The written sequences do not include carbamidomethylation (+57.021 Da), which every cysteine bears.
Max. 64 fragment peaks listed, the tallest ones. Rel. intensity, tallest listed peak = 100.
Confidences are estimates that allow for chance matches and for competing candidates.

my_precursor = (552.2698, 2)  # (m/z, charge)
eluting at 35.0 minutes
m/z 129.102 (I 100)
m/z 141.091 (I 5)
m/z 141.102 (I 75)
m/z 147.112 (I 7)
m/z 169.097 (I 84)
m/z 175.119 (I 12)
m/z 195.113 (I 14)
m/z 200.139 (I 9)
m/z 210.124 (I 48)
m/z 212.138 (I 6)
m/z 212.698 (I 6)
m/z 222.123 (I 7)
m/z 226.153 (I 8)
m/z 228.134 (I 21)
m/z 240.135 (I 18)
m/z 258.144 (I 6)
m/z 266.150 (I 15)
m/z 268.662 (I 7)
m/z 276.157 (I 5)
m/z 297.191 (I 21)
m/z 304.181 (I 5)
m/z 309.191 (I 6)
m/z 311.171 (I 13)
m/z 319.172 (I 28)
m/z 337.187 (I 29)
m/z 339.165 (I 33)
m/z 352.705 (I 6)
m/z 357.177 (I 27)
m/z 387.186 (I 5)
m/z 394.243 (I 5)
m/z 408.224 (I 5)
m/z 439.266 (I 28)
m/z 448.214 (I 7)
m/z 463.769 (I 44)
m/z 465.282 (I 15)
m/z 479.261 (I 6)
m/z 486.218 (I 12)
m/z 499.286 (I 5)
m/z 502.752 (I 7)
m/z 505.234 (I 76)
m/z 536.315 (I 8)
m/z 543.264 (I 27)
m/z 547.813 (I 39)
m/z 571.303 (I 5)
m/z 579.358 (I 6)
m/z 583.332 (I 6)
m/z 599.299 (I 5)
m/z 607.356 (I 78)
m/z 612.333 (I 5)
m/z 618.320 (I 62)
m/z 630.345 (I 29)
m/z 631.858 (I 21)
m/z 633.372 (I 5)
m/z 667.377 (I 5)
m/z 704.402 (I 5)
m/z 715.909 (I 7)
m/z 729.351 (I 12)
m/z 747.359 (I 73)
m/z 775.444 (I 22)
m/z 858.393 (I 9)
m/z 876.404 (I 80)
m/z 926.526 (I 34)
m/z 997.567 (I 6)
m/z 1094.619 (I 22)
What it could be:
1. [Formyl]-AKEELGEGSR: highly likely, 85%
Modified residues: formylation on the N-terminus | Chemical formula: C44H74N14O19 | Error: -0.4 ppm | Matched intensity: 40% | Cleavages seen: 8 of 9 | Protein's organism: Mus musculus | Residues whose order the peaks leave open: G8-S9
Marked peaks:
175.119 → y1
200.139 → a2
210.124 → b2-H2O
228.134 → b2
319.172 → y3
339.165 → b3-H2O
357.177 → b3
387.186 → int KEE
448.214 → y4
486.218 → b4
502.752 → y9++
505.234 → y5
543.264 → precursor-H2O++
571.303 → a5
599.299 → b5
618.320 → y6
729.351 → y7-H2O
747.359 → y7
858.393 → y8-H2O
876.404 → y8

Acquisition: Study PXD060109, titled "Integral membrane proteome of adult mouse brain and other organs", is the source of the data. Organism(s): Mus musculus. Experimental condition: genotype: wild type; material: skeletal muscle; extract: integral membrane fraction (carbonate-extracted); time: adult. For digestion, trypsin was used.